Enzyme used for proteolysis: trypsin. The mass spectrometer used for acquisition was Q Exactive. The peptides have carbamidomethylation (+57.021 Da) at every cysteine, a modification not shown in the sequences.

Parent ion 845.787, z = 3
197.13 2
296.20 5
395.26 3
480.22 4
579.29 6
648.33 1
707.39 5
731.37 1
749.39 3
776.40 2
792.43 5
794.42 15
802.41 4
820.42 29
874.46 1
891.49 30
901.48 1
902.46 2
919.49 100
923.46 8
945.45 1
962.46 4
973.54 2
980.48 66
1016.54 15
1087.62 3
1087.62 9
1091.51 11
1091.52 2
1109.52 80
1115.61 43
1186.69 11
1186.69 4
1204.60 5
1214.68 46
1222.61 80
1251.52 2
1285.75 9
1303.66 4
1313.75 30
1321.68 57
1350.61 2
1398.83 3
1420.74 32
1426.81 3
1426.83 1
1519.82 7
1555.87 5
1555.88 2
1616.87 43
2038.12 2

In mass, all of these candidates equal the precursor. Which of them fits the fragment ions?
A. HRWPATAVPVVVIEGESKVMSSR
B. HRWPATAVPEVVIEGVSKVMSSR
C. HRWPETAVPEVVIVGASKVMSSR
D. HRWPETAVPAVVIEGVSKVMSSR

A, that is, HRWPATAVPVVVIEGESKVMSSR.

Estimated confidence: firm, 99%
Peaks accounted for: internal VP 197.13, internal VPV 296.20, internal VPVV 395.26, y4+ 480.22, y5+ 579.29, b5+ 648.33, y6+ 707.39, b6-H2O+ 731.37, b6+ 749.39, y7-H2O+ 776.40, a7+ 792.43, y7+ 794.42, b7-H2O+ 802.41, b7+ 820.42, a8+ 891.49, b8-H2O+ 901.48, b8-NH3+ 902.46, b8+ 919.49, y8+ 923.46, y9-H2O+ 962.46, y9+ 980.48, b9+ 1016.54, a10+ 1087.62, y10-H2O+ 1091.52, y10+ 1109.52, b10+ 1115.61, a11+ 1186.69, y11-H2O+ 1204.60, b11+ 1214.68, y11+ 1222.61, a12+ 1285.75, y12-H2O+ 1303.66, b12+ 1313.75, y12+ 1321.68, a13+ 1398.83, y13+ 1420.74, b13+ 1426.83, y14+ 1519.82, b14+ 1555.88, y15+ 1616.87, b19-H2O+ 2038.12